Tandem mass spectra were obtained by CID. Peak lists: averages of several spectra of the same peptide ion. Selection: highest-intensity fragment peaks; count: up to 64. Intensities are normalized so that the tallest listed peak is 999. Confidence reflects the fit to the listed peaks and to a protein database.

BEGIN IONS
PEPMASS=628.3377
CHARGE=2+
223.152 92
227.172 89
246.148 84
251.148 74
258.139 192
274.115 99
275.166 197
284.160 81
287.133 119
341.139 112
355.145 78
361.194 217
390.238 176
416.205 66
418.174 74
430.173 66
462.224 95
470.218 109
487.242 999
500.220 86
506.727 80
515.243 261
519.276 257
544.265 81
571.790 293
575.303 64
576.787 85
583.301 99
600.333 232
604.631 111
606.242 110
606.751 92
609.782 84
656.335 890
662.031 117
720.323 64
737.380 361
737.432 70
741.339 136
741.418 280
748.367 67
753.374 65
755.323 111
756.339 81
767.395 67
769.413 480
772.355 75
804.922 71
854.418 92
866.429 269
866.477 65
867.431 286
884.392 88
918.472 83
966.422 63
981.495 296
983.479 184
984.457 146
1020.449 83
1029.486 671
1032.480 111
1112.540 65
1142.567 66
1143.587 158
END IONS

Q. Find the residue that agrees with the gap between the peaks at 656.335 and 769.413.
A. That is a gap of 113.078, so it matches leucine or isoleucine (L/I) (residue mass 113.084).

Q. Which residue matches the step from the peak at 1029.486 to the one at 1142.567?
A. The match is leucine or isoleucine (L/I): gap 113.081, residue mass 113.084.

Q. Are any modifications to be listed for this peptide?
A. No, nothing to report.

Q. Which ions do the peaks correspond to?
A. 275.166 is y2, 487.242 is y4, 600.333 is y5, 737.380 is y6, 866.429 is y7, 1029.486 is y8, 515.243 is y8++, 1142.567 is y9, 571.790 is y9++, 227.172 is b2, 390.238 is b3, 519.276 is b4, 656.335 is b5, 769.413 is b6, 866.477 is b7, 981.495 is b8, 258.139 is y2-NH3, 470.218 is y4-NH3, 583.301 is y5-NH3, 506.727 is y8-NH3++, 741.418 is a6, 223.152 is int. HL-CO, 251.148 is int. HL, 341.139 is int. PDQ, 430.173 is int. YEH, 867.431 is y7 13C

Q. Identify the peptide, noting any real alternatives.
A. LLYEHLPDQK
Match confidence: 99%

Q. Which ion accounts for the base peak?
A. You are looking at y4 at m/z 487.242, which corresponds to the last 4 residues (PDQK), charge 1+.

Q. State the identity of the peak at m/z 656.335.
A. That's b5 at m/z 656.335, in other words the first 5 residues (LLYEH), charge 1+.